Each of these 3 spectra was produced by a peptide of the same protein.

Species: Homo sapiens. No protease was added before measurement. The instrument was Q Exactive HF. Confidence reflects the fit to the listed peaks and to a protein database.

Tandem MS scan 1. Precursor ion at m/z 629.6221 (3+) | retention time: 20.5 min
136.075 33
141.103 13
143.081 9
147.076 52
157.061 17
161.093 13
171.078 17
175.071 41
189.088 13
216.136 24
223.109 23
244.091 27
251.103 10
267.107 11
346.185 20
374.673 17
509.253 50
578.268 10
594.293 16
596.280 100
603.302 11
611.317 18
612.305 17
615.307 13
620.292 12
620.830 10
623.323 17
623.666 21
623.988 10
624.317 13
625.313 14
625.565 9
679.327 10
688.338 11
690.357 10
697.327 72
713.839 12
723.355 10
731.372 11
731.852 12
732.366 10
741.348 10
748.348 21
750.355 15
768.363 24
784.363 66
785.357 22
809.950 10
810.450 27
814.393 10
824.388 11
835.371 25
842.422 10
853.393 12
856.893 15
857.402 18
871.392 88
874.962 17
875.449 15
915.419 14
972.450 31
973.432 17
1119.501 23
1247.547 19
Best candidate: SSSYSKQFTSSTSYNRG
Estimated probability: 99%
Fragment ions:
y(3)	346.185
y(4)	509.253
y(5)	596.280
y(6)	697.327
y(7)	784.363
y(8)	871.392
y(9)	972.450
y(10)	1119.501
y(11)	1247.547
y(12)^2	688.338
y(13)^2	731.852
y(15)^2	856.893
b(2)	175.071
b(7)	768.363
b(8)	915.419
y(5)-H2O	578.268
y(6)-H2O	679.327
y(8)-H2O	853.393
b(2)-H2O	157.061
b(3)-H2O	244.091
b(7)-H2O	750.355
a(2)	147.076
internal TS-CO	161.093
internal TS-H2O	171.078
internal TS	189.088
internal SK	216.136
internal SY-CO	223.109
internal SY	251.103
Y immonium	136.075
y(15)^2 13C	857.402

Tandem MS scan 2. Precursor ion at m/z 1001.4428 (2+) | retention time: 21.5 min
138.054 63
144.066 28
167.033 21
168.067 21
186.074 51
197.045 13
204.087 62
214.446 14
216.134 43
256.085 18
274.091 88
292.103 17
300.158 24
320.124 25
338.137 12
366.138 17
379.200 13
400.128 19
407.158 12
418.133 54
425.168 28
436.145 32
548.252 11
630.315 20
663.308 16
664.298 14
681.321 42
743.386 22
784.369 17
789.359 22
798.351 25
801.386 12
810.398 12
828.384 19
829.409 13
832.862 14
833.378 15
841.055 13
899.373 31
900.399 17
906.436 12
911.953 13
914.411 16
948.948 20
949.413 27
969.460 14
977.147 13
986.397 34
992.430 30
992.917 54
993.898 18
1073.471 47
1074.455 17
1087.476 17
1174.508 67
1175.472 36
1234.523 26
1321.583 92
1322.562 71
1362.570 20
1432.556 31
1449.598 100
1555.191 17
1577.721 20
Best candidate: SSYSKQFTSSTSYNRGDS
Estimated probability: 99%
Fragment ions:
y(5)	548.252
y(7)	798.351
y(8)	899.373
y(11)	1174.508
y(12)	1321.583
y(13)	1449.598
y(14)	1577.721
y(14)^2	789.359
y(16)^2	914.411
b(3)	338.137
b(4)	425.168
b(6)	681.321
b(7)	828.384
y(17)-NH3^2	949.413
b(3)-H2O	320.124
b(4)-H2O	407.158
b(6)-H2O	663.308
b(6)-NH3	664.298
precursor-H2O^2	992.430
precursor-NH3^2	992.917
internal YSK	379.200

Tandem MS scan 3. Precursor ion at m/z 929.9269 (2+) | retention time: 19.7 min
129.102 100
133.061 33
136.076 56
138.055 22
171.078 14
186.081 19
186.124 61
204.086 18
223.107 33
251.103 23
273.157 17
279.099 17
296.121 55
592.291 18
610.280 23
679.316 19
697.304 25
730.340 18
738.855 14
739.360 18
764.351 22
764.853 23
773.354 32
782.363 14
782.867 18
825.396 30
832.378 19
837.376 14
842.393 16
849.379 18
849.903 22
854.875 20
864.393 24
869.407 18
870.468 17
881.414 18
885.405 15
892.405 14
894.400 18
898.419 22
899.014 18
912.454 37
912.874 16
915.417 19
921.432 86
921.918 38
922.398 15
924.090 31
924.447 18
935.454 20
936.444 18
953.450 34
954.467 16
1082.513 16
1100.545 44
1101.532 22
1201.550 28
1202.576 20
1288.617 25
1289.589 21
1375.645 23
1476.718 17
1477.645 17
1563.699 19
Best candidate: GKSSSYSKQFTSSTSYN
Estimated probability: 99%
Fragment ions:
y(1)	133.061
y(2)	296.121
y(15)^2	837.376
b(2)	186.124
b(3)	273.157
b(6)	610.280
b(7)	697.304
b(8)	825.396
b(9)	953.450
b(10)	1100.545
b(12)	1288.617
b(13)	1375.645
b(14)	1476.718
b(14)^2	738.855
b(15)	1563.699
b(15)^2	782.363
y(2)-NH3	279.099
y(16)-H2O^2	892.405
b(7)-H2O	679.316
b(9)-H2O	935.454
b(9)-NH3	936.444
b(10)-H2O	1082.513
b(11)-H2O^2	592.291
b(14)-NH3^2	730.340
b(15)-H2O^2	773.354
internal SY-CO	223.107
internal SY	251.103
Y immonium	136.076
b(14)^2 13C	739.360
b(15)^2 13C	782.867

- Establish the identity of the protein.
  Fibrinogen alpha chain (FGA, P02671).

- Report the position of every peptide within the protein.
  GKSSSYSKQFTSSTSYN (574-590), SSSYSKQFTSSTSYNRG (576-592), SSYSKQFTSSTSYNRGDS (577-594).

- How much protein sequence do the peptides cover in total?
  The protein has 866 residues and they cover 21 of them (2%).